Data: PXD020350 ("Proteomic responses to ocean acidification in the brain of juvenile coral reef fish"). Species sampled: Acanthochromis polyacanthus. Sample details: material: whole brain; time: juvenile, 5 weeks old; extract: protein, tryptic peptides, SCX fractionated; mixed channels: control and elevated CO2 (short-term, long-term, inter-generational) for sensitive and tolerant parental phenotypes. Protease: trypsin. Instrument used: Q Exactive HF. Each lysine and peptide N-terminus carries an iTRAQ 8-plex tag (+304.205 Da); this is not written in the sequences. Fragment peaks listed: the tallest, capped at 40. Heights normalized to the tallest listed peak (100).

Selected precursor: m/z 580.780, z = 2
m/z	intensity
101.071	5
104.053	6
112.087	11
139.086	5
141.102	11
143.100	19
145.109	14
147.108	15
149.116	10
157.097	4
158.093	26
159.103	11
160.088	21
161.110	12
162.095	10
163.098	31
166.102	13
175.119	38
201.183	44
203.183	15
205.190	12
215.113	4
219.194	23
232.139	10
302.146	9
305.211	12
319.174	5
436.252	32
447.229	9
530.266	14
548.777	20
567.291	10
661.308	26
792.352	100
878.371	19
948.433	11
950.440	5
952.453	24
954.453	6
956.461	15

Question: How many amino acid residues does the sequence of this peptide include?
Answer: Peptide length = 7 residues.

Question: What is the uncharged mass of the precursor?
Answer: 1159.545 Da = 2 × (m/z − 1.00728).

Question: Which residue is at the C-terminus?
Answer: Arginine, i.e. R.

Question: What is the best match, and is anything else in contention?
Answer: MMM(ox)QSGR
Probability correct: 0.95
Other contenders: none found

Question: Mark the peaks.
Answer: 101.071 = Imm-Q; 104.053 = Imm-M; 112.087 = Imm-R-NH3; 158.093 = y1-NH3; 175.119 = y1; 215.113 = y2-NH3; 232.139 = y2; 302.146 = y3-NH3; 305.211 = tag ion; 319.174 = y3; 436.252 = b1; 447.229 = y4; 530.266 = y5-CH4SO; 548.777 = precursor-CH4SO++; 567.291 = b2; 661.308 = y6-CH4SO

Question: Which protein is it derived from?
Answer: ADP/ATP translocase (A0A3Q1EI72), residues 239 to 245 (shared; other genes: 3).

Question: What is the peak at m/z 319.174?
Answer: m/z 319.174 is labelled y3, which refers to the last 3 residues (SGR), charge 1+.

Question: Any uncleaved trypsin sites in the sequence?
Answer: Count: 0.

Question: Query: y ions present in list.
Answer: y1, y2, y3 and y4.